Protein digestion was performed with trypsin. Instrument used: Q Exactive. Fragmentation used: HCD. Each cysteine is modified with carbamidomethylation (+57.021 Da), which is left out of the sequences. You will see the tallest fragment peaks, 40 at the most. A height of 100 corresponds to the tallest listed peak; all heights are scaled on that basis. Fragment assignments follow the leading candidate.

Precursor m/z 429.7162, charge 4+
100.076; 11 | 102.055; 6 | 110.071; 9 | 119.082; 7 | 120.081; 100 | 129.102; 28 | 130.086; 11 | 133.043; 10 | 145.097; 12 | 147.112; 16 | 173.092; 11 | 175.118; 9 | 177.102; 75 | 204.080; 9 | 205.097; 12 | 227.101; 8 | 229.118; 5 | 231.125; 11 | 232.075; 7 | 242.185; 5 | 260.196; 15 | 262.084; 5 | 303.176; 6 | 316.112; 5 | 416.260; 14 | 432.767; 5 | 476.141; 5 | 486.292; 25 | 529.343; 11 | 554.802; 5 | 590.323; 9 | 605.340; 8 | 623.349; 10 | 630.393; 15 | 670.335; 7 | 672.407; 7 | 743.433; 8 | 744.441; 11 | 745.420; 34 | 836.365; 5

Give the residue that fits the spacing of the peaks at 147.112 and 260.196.
The two peaks differ by 113.084; this matches leucine or isoleucine (L/I), residue mass 113.084.

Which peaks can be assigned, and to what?
ion	m/z
imm F	120.081
a2+	177.102
y1-H2O+	129.102
y4+	486.292
y1+	147.112
y2+	260.196
int AT-CO	145.097
b2+	205.097
int AT	173.092
y1-NH3+	130.086
y5+	623.349
imm C(cam)	133.043
imm H	110.071
y10++	590.323
int CA-CO	204.080
y5-H2O+	605.340
int PE	227.101
y11++	670.335
int CA	232.075
y5-H2O++	303.176
imm E	102.055
y7++	432.767
y2-H2O+	242.185
y9++	554.802
int TC	262.084
int CAED	476.141
int DI	229.118
int AED	316.112

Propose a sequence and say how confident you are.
{"GFATCAEDIKHPELK": 0.99}

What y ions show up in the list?
y1, y2, y4, y5, y7, y9, y10 and y11.

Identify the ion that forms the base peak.
The peak at m/z 120.081 belongs to imm F, i.e. the immonium ion of phenylalanine.

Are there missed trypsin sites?
1, after K10.

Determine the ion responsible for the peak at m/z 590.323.
m/z: 590.323 | Ion: y10++ | Description: the last 10 residues (AEDIKHPELK), charge 2+